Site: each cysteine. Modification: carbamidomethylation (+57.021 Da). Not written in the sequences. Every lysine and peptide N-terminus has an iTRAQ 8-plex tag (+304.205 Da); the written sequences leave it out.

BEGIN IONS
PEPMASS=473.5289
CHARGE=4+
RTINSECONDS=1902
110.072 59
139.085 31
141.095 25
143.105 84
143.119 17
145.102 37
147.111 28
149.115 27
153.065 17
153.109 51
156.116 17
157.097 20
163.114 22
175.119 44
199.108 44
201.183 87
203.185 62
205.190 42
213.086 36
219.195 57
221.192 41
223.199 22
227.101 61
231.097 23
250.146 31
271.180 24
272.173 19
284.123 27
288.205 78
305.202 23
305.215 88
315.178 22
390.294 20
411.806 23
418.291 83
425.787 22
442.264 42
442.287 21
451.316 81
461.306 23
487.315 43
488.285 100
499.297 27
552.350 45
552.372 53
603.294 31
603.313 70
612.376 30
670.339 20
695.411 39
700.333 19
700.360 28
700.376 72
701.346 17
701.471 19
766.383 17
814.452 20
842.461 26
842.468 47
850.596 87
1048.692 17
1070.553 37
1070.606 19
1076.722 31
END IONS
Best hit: HGLTELDVGITK
ID confidence: high
PTMs: only the fixed ones
Monoisotopic mass: 1890.1036 Da
Matched intensity: 20%
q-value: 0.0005
Protein match: TRUD domain-containing protein (PUS7, A0ABI7XI34)
Residues: 108-119
Protein's organism: Felis catus
Measured neutral mass: 1890.086 Da
Order not fixed by the main ion series: T4-E5, L6-I10
Explained peaks:
305.215,tag ion
451.316,y1
110.072,imm. H
552.372,y2
842.468,b5
442.264,b1
695.411,b4-H2O
250.146,b2++
612.376,b3
499.297,b2

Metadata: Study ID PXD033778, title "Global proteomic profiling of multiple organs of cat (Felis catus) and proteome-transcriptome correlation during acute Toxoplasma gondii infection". Organism: Felis catus. Experimental condition: time: 7 days post-infection. The protease used was trypsin. MS instrument: TripleTOF 5600.